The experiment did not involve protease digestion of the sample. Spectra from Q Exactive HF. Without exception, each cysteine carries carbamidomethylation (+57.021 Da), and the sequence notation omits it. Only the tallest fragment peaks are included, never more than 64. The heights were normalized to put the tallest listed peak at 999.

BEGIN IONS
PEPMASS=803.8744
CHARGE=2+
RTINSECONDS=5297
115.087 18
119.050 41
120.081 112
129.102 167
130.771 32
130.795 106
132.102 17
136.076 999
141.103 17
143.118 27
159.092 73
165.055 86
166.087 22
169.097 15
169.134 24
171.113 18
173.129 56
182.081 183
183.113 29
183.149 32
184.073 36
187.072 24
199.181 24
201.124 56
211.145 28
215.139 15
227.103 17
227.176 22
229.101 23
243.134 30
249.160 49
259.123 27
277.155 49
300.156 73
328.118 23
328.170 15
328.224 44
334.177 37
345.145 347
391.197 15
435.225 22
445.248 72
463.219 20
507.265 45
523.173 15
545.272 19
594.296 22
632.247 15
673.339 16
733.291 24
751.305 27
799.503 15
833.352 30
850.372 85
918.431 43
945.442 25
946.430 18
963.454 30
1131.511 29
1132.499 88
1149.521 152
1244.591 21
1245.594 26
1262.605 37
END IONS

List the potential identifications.
VTEGWNYIEGLYY (99%)

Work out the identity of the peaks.
136.076 (imm(Y)), 143.118 (internal GL-CO), 159.092 (imm(W)), 171.113 (internal GL), 173.129 (a2), 182.081 (y1), 183.113 (b2-H2O), 187.072 (internal EG), 201.124 (b2), 215.139 (internal IE-CO), 243.134 (internal IE), 249.160 (internal YI-CO), 277.155 (internal YI), 300.156 (internal IEG), 334.177 (internal GLY), 345.145 (y2), 391.197 (internal NYI), 463.219 (internal YIEG), 833.352 (b7-NH3), 850.372 (b7), 945.442 (b8-H2O), 946.430 (b8-NH3), 963.454 (b8), 1131.511 (b10-H2O), 1132.499 (b10-NH3), 1149.521 (b10), 1244.591 (b11-H2O), 1245.594 (b11-H2O iso1), 1262.605 (b11)

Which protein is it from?
Potassium channel subfamily K member 5 (KCNK5, O95279), residues 184 to 196.